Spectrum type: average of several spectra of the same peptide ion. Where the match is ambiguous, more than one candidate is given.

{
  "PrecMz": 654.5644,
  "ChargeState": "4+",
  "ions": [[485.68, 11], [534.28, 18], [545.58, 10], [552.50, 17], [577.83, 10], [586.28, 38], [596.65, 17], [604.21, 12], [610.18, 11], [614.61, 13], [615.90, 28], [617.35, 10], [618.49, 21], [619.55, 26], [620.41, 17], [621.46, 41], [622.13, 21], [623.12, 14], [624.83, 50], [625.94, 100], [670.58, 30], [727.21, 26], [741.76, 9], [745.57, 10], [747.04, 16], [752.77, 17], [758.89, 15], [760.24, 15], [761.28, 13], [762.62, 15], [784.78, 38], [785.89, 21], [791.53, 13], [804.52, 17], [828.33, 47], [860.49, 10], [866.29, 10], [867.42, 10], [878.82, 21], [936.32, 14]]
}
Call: RMYT[Phospho]IDTSDLTNKQHLC[Carbamidomethyl]TLPK, tentative; RMYTIDTS[Phospho]DLTNKQHLC[Carbamidomethyl]TLPK, doubtful; RMY[Phospho]TIDTSDLTNKQHLC[Carbamidomethyl]TLPK, doubtful; RMYTIDT[Phospho]SDLTNKQHLC[Carbamidomethyl]TLPK, doubtful
Interpreted peaks (best match): [(670.58, "y11++"), (784.78, "y13++ +DL"), (828.33, "y14++ +S"), (586.28, "y15+++ +T"), (860.49, "b6"), (534.28, "b4-H3PO4"), (727.21, "y12++ or b5-H2O")]

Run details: Sample: Plasmodium falciparum. Precursors were fragmented using CID. The fragment scans are low resolution (about ±0.5 m/z).